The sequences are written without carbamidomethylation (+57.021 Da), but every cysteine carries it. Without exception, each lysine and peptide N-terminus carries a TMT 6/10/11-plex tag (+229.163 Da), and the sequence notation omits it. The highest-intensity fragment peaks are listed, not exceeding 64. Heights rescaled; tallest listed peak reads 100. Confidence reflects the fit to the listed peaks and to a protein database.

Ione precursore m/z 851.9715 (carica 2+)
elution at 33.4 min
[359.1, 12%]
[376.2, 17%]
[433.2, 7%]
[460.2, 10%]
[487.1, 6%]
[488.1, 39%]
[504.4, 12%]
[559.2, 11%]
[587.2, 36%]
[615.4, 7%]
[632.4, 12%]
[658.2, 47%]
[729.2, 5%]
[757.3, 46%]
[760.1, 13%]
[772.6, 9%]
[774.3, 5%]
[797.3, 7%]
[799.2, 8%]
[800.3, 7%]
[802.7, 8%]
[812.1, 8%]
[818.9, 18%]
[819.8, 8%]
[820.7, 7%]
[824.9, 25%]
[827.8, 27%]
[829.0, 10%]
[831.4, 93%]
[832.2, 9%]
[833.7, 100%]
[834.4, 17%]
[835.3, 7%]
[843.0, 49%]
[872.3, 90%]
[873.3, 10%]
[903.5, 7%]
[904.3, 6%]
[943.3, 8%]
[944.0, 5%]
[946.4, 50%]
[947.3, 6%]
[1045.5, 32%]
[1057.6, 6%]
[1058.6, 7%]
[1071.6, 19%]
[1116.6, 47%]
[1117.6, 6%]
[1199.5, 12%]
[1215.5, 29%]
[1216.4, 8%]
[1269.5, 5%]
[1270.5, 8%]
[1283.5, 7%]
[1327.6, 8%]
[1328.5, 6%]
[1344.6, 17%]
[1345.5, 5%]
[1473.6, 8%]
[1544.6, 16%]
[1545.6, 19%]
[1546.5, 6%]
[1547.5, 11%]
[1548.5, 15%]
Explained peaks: y1 +K 376.2, y2 +Q 504.4, y3 +Q 632.4, y5 +AQ 831.4, y6 +D 946.4, y7 +V 1045.5, y8 +A 1116.6, y9 +V 1215.5, y10 +E 1344.6, b1 +E 359.1, b2 +E 488.1, b3 +V 587.2, b4 +A 658.2, b5 +V 757.3, b6 +D 872.3, b7 +A 943.3, b8 +Q 1071.6, b9 +Q 1199.5, y2-NH3 487.1, y3-NH3 615.4, a2 460.2, a3 559.2, prec-H2O++ 843.0, y5 isotope 832.2, b6 isotope 873.3, y6 isotope 947.3, y8 isotope 1117.6, y9 isotope 1216.4, y10 isotope 1345.5
Possible sequences:
1. EEVAVDAQQQK	99%
Chemical formula: C67[13C]8H125N17[15N]2O25 | Matched intensity: 63% | Measured neutral mass: 1701.928 Da

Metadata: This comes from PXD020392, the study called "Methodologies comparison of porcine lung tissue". Species: Sus scrofa domesticus. Experimental condition: material: lung tissue; tmt mix: control and hydrogen sulfide inhalation lung samples; fraction: fraction 4. The enzyme used for digestion was trypsin. Acquired on Orbitrap Fusion Lumos with CID. Fragments were measured at unit resolution, so match them within 0.5 m/z.